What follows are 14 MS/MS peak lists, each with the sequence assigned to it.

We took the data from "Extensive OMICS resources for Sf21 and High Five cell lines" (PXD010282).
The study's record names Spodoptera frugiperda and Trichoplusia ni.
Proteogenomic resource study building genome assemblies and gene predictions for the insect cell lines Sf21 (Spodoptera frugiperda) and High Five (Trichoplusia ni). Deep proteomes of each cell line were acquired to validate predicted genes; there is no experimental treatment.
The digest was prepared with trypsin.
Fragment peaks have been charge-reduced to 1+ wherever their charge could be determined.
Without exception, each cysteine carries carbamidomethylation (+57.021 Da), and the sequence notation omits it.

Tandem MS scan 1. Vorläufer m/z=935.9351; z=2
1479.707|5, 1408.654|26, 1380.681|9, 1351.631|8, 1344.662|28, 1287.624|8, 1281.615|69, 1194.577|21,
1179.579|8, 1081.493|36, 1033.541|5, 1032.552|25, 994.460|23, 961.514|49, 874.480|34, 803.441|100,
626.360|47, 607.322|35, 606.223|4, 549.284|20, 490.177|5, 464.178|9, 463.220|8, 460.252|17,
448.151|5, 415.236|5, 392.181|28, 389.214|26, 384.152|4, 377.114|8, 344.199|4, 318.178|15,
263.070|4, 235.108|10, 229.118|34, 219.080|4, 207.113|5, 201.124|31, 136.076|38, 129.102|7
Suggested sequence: DIYAGGDM[+15.9949]ASAPVFAAGNK 99%
Calculated monoisotopic mass: 1869.8567 Da
Mass error: -0.6 ppm
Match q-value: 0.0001
Stretches of unproven order: D1-I2, G6-D7, P12-V13, G17-K19
Annotation: 318.178 y3, 389.214 y4, 460.252 y5, 607.322 y6, 803.441 y8, 874.480 y9, 961.514 y10, 1032.552 y11, 1179.579 y12, 1351.631 y14, 1408.654 y15, 229.118 b2, 392.181 b3, 463.220 b4, 129.102 y1-H2O, 1344.662 y15-CH4SO, 201.124 a2, 207.113 int. YA-CO, 219.080 int. M[+15.9949]A, 235.108 int. YA, 263.070 int. DM[+15.9949], 344.199 int. PVF, 377.114 int. GGDM[+15.9949], 415.236 int. APVF, 136.076 imm. Y

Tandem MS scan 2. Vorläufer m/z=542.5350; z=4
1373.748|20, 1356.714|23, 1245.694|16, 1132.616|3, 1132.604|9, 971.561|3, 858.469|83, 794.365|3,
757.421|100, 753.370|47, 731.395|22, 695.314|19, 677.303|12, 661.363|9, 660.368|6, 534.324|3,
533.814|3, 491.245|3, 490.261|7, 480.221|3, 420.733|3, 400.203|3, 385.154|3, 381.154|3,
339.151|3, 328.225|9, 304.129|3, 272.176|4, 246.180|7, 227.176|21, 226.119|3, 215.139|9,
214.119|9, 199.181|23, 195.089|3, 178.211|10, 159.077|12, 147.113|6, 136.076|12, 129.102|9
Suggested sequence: DAGHVQSVQLCLKPSTAEVK 90%
Calculated monoisotopic mass: 2166.1103 Da
Mass error: +0.3 ppm
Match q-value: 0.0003
Stretches of unproven order: D1-H4, Q6-S7, C11-K13, P14-E18
Annotation: 147.113 y1, 246.180 y2, 731.395 y7, 1132.604 y10, 1245.694 y11, 1373.748 y12, 381.154 b4, 480.221 b5, 695.314 b7, 129.102 y1-H2O, 1356.714 y12-NH3, 677.303 b7-H2O, 339.151 b7-H2O++, 159.077 a2

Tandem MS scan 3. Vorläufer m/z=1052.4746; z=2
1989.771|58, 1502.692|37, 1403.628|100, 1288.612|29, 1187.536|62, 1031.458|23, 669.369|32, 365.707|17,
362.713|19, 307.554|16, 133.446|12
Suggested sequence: ECLQAVDTGVSCDAPQTPR 90%
Calculated monoisotopic mass: 2102.9361 Da
Mass error: -0.7 ppm
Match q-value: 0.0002
Stretches of unproven order: E1-A5, G9-V10, S11-D13, A14-R19
Annotation: 669.369 y6, 1031.458 y9, 1187.536 y11, 1288.612 y12, 1403.628 y13, 1502.692 y14

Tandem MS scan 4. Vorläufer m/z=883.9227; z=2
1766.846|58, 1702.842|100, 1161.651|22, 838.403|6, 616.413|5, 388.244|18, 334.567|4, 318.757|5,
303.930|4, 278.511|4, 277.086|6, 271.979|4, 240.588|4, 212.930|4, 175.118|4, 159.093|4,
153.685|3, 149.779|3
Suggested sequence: M[+15.9949]EVDDLFVDLADGRR 90%
Calculated monoisotopic mass: 1765.8305 Da
Mass error: +0.2 ppm
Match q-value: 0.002
Stretches of unproven order: M1-E2, V3-D5, L6-D12, G13-R14
Annotation: 175.118 y1, 388.244 y3, 1161.651 y10, 277.086 b2, 1766.846 p

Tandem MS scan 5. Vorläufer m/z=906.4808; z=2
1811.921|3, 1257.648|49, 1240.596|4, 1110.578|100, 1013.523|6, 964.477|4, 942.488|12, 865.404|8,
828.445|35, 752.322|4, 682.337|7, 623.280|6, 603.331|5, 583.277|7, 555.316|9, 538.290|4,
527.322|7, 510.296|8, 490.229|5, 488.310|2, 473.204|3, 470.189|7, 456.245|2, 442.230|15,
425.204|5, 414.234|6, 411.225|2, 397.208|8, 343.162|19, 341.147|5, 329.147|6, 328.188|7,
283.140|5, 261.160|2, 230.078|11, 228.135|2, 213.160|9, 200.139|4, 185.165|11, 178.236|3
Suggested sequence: LVDNIFPANPQDELVK 99%
Calculated monoisotopic mass: 1810.9465 Da
Mass error: +0.3 ppm
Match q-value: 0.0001
Stretches of unproven order: L1-V2, P10-Q11, E13-K16
Annotation: 488.310 y4, 603.331 y5, 828.445 y7, 942.488 y8, 1013.523 y9, 1110.578 y10, 1257.648 y11, 213.160 b2, 328.188 b3, 442.230 b4, 555.316 b5, 425.204 b4-NH3, 538.290 b5-NH3, 185.165 a2, 414.234 a4, 527.322 a5, 200.139 int. NI-CO, 228.135 int. NI, 230.078 int. DN, 261.160 int. IF, 283.140 int. PAN, 329.147 int. VDN, 341.147 int. PQD, 343.162 int. DNI, 470.189 int. PQDE, 490.229 int. DNIF, 583.277 int. PQDEL, 623.280 int. PANPQD, 682.337 int. PQDELV

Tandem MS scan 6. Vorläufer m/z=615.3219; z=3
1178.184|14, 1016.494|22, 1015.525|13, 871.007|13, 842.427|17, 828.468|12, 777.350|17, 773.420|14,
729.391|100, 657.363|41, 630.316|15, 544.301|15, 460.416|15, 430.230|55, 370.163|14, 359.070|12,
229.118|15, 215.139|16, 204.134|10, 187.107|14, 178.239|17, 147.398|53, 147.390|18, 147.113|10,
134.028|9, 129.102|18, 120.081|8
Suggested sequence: KNNSVSVVSSNALNPEGK 90%
Calculated monoisotopic mass: 1842.9436 Da
Mass error: +0.2 ppm
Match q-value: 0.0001
Stretches of unproven order: K1-S6, N11-A12, L13-N14, P15-E16
Annotation: 147.113 y1, 204.134 y2, 430.230 y4, 657.363 y6, 842.427 y8, 1016.494 y10, 630.316 b6, 729.391 b7, 828.468 b8, 129.102 y1-H2O, 187.107 y2-NH3

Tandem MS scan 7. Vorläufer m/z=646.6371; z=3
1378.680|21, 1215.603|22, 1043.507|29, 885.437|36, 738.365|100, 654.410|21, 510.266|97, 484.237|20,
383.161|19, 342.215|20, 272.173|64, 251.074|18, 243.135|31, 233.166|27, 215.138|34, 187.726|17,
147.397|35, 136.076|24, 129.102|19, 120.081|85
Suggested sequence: IEETYSTAGTFPMPEHK 90%
Calculated monoisotopic mass: 1936.8877 Da
Mass error: +0.9 ppm
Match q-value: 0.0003
Stretches of unproven order: I1-E2, E3-S6, T7-A8, G9-T10, P12-M13, P14-K17
Annotation: 510.266 y4, 738.365 y6, 885.437 y7, 1043.507 y9, 1215.603 y11, 243.135 b2, 129.102 y1-H2O, 215.138 a2, 120.081 imm. F, 136.076 imm. Y

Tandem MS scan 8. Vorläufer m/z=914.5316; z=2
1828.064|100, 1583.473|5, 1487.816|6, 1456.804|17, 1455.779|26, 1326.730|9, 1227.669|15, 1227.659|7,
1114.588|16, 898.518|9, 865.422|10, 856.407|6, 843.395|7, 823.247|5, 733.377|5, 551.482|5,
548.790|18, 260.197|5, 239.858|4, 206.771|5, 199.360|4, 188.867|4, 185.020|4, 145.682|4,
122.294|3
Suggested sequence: RITNTALQSELVEILK 90%
Calculated monoisotopic mass: 1827.0466 Da
Mass error: +1.1 ppm
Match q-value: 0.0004
Stretches of unproven order: R1-Q8, S9-E10, L15-K16
Annotation: 260.197 y2, 898.518 b8, 1114.588 b10, 1227.669 b11, 1326.730 b12, 1455.779 b13, 548.790 b10-H2O++, 1828.064 p

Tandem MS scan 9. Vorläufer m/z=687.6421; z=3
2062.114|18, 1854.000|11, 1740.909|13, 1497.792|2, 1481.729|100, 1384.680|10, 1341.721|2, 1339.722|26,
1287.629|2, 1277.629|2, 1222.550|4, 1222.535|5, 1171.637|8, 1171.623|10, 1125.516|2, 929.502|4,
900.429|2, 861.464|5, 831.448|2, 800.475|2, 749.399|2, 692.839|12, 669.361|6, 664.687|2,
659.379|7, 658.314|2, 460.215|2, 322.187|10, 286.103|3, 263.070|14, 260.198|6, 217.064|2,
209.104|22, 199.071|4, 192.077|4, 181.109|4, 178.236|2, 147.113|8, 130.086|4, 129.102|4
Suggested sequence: M[+15.9949]DSTEPPYSESRFEEIK 90%
Calculated monoisotopic mass: 2059.9045 Da
Mass error: +0.0 ppm
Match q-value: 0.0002
Stretches of unproven order: M1-D2, S3-E5, Y8-E15
Annotation: 147.113 y1, 260.198 y2, 1287.629 y10, 1384.680 y11, 692.839 y11++, 1481.729 y12, 263.070 b2, 129.102 y1-H2O, 130.086 y1-NH3, 199.071 b2-CH4SO, 286.103 b3-CH4SO, 460.215 int. SESR

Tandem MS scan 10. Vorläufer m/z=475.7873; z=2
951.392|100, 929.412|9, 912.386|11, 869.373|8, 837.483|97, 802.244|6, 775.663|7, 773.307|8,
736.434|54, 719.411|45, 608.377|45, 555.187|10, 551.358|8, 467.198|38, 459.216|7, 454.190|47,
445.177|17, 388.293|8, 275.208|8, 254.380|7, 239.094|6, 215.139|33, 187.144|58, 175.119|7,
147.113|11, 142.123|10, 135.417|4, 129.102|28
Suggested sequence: LTQGYIKK 99%
Calculated monoisotopic mass: 949.5597 Da
Mass error: +0.4 ppm
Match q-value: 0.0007
Stretches of unproven order: none
Annotation: 147.113 y1, 275.208 y2, 388.293 y3, 551.358 y4, 608.377 y5, 736.434 y6, 837.483 y7, 215.139 b2, 129.102 y1-H2O, 719.411 y6-NH3, 187.144 a2

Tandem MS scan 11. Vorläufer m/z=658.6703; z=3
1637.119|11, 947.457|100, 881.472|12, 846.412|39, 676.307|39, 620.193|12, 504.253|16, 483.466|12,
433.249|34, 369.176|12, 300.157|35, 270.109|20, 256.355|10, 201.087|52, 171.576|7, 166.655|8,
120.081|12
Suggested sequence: AEVLFPGDVVTGLGDGNWK 90%
Calculated monoisotopic mass: 1972.9894 Da
Mass error: -0.2 ppm
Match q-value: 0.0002
Stretches of unproven order: A1-E2, L4-V10, G12-L13, G14-D15, G16-K19
Annotation: 504.253 y4, 676.307 y6, 846.412 y8, 947.457 y9, 201.087 b2, 300.157 b3, 270.109 int. PGD, 369.176 int. PGDV, 120.081 imm. F

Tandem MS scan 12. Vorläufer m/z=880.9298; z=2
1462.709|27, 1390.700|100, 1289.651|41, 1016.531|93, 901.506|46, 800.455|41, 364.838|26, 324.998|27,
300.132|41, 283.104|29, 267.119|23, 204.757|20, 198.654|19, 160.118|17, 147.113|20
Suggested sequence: GNQATCIDTPNSLEIK 90%
Calculated monoisotopic mass: 1759.8411 Da
Mass error: +2.3 ppm
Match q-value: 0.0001
Stretches of unproven order: G1-Q3, C6-I7, P10-I15
Annotation: 147.113 y1, 800.455 y7, 901.506 y8, 1016.531 y9, 1289.651 y11, 1390.700 y12, 300.132 b3, 283.104 b3-NH3

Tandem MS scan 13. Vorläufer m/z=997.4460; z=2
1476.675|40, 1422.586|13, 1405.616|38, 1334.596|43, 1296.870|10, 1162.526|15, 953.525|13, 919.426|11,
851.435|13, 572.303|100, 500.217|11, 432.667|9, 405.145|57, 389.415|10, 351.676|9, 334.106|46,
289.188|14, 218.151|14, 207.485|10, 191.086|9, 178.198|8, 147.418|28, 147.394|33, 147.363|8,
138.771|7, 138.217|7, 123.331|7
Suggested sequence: SMDALAAGDKDESMPADAAK 99%
Calculated monoisotopic mass: 1992.8769 Da
Mass error: +0.3 ppm
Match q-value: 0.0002
Stretches of unproven order: S1-D3, G8-D9, K10-D11, E12-M14, P15-D17, A19-K20
Annotation: 218.151 y2, 289.188 y3, 572.303 y6, 919.426 y9, 1162.526 y11, 1334.596 y13, 1405.616 y14, 1476.675 y15, 334.106 b3, 405.145 b4, 1422.586 b14, 500.217 b5-H2O, 191.086 a2

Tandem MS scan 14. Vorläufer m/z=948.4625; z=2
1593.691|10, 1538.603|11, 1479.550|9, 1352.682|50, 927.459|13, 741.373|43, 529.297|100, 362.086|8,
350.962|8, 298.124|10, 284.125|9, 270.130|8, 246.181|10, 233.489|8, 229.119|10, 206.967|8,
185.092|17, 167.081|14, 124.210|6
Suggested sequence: VEPSMPTLNWPDPGEVK 90%
Calculated monoisotopic mass: 1894.9135 Da
Mass error: -1.6 ppm
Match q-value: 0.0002
Stretches of unproven order: V1-E2, P3-M5, P6-N9, P11-D12, P13-E15, V16-K17
Annotation: 246.181 y2, 529.297 y5, 741.373 y7, 927.459 y8, 1352.682 y12, 229.119 b2, 167.081 int. PS-H2O, 185.092 int. PS, 284.125 int. PGE